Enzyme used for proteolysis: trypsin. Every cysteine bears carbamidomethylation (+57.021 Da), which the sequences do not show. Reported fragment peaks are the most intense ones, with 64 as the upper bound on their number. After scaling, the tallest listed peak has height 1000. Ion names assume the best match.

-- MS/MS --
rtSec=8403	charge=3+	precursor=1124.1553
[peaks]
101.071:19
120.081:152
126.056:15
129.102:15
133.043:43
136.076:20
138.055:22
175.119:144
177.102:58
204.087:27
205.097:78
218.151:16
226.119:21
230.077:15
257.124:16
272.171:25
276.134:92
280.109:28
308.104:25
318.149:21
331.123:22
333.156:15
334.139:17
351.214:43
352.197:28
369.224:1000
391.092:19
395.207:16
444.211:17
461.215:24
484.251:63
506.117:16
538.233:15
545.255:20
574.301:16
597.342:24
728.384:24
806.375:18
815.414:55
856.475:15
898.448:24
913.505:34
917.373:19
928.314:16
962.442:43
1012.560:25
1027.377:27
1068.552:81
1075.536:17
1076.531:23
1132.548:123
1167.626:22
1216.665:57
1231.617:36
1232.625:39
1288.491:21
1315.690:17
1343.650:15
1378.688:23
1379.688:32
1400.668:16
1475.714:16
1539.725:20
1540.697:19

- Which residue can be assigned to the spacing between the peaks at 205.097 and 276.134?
  Gap: 71.037 | Match: alanine (A) | Residue mass: 71.037

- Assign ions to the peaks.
  120.081 immonium F; 133.043 immonium C(cam); 175.119 y1; 177.102 a2; 205.097 b2; 230.077 int(DN); 272.171 y2; 276.134 b3; 280.109 int(CF-CO); 308.104 int(CF); 318.149 int(GLM[Oxidation]); 331.123 int(TDN); 334.139 int(AFD); 351.214 y3-H2O; 352.197 y3-NH3; 369.224 y3; 391.092 int(DCD); 444.211 int(TDNL); 484.251 y4; 506.117 int(DCDD); 538.233 b5; 597.342 y5; 815.414 y7; 898.448 y8-CH4SO; 928.314 b8; 962.442 y8; 1027.377 b9; 1068.552 y10-CH4SO; 1075.536 y9; 1132.548 y10; 1167.626 y11-CH4SO; 1231.617 y11; 1232.625 y11 isotope; 1288.491 b11; 1378.688 y12; 1379.688 y12 isotope

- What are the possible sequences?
  GFAFDCDDVNFTTDNLCFVGLM[Oxidation]SMIDPPR - near certain